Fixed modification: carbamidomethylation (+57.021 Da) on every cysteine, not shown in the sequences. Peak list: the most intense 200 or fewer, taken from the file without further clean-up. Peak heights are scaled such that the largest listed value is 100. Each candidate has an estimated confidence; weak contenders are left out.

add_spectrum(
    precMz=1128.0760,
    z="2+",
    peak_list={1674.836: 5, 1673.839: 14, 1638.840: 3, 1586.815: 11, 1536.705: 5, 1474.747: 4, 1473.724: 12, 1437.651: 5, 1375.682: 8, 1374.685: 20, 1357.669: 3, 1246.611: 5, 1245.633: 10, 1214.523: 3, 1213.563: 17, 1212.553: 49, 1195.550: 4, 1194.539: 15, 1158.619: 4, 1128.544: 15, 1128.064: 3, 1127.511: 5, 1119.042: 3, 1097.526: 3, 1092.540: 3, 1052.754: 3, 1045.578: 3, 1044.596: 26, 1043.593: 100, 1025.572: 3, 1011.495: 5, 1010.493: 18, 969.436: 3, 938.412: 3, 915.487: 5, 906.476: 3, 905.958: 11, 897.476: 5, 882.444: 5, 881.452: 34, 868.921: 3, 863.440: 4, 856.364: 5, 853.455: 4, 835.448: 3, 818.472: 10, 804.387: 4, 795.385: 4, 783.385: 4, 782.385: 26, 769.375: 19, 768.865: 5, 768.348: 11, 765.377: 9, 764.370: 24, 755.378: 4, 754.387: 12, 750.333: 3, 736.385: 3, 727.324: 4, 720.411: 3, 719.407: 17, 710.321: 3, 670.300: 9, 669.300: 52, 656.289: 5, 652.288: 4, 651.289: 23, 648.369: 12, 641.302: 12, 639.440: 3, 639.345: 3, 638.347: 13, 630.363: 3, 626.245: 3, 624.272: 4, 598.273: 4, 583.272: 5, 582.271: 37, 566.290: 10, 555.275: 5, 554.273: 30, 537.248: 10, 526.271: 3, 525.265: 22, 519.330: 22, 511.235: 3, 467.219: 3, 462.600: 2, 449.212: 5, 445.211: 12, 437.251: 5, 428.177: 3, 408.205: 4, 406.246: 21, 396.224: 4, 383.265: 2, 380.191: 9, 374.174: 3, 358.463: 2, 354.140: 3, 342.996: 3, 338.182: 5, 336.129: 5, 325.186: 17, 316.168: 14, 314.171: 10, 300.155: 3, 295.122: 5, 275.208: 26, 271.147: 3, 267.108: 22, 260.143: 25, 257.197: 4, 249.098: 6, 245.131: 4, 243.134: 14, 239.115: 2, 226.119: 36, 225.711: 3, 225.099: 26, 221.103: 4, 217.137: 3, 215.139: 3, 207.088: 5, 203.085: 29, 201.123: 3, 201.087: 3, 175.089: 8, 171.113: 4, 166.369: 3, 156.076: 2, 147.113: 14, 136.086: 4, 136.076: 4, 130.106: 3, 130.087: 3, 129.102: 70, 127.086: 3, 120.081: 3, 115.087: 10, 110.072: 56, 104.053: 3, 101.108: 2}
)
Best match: AMLEHSLVESDPQVAEIMKK
Confidence: 0.99
Other contenders: none close
Elemental formula: C97H163N25O32S2 | Theoretical neutral mass: 2254.1337 Da | Cleavages seen: 18 of 19 | Protein match: Serine hydroxymethyltransferase, cytosolic (for, P34898) | Protein positions: 12-31 | Taxon: Neurospora crassa | Neutral mass: 2254.137 Da | Residues the ladder does not order: P12-Q13
Fragment assignments: immonium K (101.108); immonium M (104.053); immonium H (110.072); y1-H2O (129.102); y1-NH3 (130.087); y1-H2O isotope (130.106); y1 (147.113); int(VA) (171.113); a2 (175.089); int(AE) (201.087); int(SL) (201.123); b2 (203.085); int(HS-H2O) (207.088); int(LE-CO) (215.139); int(ML-CO) (217.137); int(HS) (225.099); int(PQ) (226.119); int(EH-CO) (239.115); int(LE) (243.134); int(ML) (245.131); int(EH-H2O) (249.098); y2-H2O (257.197); int(MK) (260.143); int(EH) (267.108); y2 (275.208); int(VAE) (300.155); int(AEI) (314.171); b3 (316.168); int(PQV) (325.186); int(EHS-H2O) (336.129); int(HSL) (338.182); int(EHS) (354.140); int(MLE) (374.174); int(LEH) (380.191); int(PQVA) (396.224); y3 (406.246); int(SDPQ) (428.177); int(HSLV) (437.251); b4 (445.211); int(MLEH) (511.235); y4 (519.330); int(PQVAE) (525.265); int(PQVAE) isotope (526.271); a5 (554.273); a5 isotope (555.275); b5 (582.271); b5 isotope (583.272); y5-H2O (630.363); int(PQVAEI) (638.347); int(PQVAEI) isotope (639.345); a6 (641.302); y5 (648.369); b6-H2O (651.289); b6-H2O isotope (652.288); b6 (669.300); b6 isotope (670.300); b13-H2O²⁺ (710.321); y6 (719.407); y6 isotope (720.411); a7 (754.387); b7-H2O (764.370); b7-H2O isotope (765.377); b14²⁺ (768.865); b7 (782.385); b7 isotope (783.385); b15-H2O²⁺ (795.385); b15²⁺ (804.387); y7 (818.472); a8 (853.455); b8-H2O (863.440); b16²⁺ (868.921); b8 (881.452); y16-NH3²⁺ (897.476); y16²⁺ (905.958); b9 (1010.493); b9 isotope (1011.495); y9-H2O (1025.572); y9 (1043.593); y9 isotope (1044.596); y19²⁺ (1092.540); b10 (1097.526); prec-H2O²⁺ (1119.042); prec²⁺ (1128.064); y10 (1158.619); b11-H2O (1194.539); b11-H2O isotope (1195.550); b11 (1212.553); b11 isotope (1213.563); y11 (1245.633); y12-NH3 (1357.669); y12 (1374.685); y12 isotope (1375.682); b13 (1437.651); b14 (1536.705); y14 (1586.815); y15 (1673.839); y15 isotope (1674.836)

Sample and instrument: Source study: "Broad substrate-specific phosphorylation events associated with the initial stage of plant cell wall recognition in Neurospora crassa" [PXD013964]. Taxon: Neurospora crassa. Experimental condition: strain: FGSC 2489; genotype: wild type; medium: Vogel's salts, pre-grown on 2% sucrose; treatment: glucomannodextrins; dose: 2 mM; time: 2 minute. Peptides were generated by digestion with trypsin. Analysis was carried out on Q Exactive.